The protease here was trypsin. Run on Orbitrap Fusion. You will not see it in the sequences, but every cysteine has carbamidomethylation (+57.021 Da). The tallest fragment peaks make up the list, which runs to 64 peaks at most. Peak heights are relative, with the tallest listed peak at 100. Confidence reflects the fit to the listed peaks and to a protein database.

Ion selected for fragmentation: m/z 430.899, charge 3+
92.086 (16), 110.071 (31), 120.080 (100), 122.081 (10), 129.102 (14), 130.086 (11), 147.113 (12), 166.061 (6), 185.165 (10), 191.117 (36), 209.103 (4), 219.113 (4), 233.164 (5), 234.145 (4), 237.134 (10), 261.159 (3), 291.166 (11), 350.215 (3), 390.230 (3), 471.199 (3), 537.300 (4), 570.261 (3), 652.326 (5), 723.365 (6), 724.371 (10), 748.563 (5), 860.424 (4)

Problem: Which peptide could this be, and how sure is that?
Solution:
  AFIVHADFVGSK (prob. 99%)

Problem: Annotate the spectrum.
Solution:
147.11  y1
234.15  y2
291.17  y3
390.23  y4
537.30  y5
652.33  y6
723.37  y7
860.42  y8
219.11  b2
129.10  y1-H2O
130.09  y1-NH3
191.12  a2
209.10  HA internal
233.16  FI-CO internal
237.13  VH internal
261.16  FI internal
350.22  IVH internal
471.20  HADF internal
110.07  H immonium
120.08  F immonium

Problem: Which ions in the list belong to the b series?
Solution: b2.

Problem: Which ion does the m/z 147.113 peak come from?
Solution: m/z 147.113 = y1; the last residue (K), charge 1+.

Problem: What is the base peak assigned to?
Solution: The m/z 120.080 peak is F immonium, meaning the immonium ion of phenylalanine.

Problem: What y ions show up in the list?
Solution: y1, y2, y3, y4, y5, y6, y7 and y8.